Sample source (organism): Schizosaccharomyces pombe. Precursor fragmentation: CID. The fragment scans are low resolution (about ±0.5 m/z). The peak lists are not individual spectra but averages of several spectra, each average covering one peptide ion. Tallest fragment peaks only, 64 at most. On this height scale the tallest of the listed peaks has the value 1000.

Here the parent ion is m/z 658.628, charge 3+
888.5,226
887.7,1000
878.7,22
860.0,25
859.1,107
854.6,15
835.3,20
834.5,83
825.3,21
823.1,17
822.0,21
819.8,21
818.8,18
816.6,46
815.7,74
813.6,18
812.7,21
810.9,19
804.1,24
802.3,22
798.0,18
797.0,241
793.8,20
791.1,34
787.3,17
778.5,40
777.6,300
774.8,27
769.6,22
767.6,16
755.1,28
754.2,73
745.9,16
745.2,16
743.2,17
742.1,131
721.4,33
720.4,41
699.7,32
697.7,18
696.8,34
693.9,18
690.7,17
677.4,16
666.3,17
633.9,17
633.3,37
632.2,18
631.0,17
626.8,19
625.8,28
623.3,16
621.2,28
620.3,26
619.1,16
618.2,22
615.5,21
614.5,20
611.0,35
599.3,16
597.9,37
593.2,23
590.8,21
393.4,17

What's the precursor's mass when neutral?
Taking the proton mass 1.00728 off the m/z and then multiplying by 3 gives 1972.862 Da.

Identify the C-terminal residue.
K = lysine.

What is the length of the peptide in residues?
Its length is 17 residues.

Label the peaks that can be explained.
y12++	742.1
y13++ +A	777.6
y14++ +Y	859.1
y15++ +G	887.7

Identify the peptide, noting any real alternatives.
SLGYAYVNFHNMEDGEK - 99%

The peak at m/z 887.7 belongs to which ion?
m/z 887.7 is labelled y15++, which refers to the last 15 residues (GYAYVNFHNMEDGEK), charge 2+.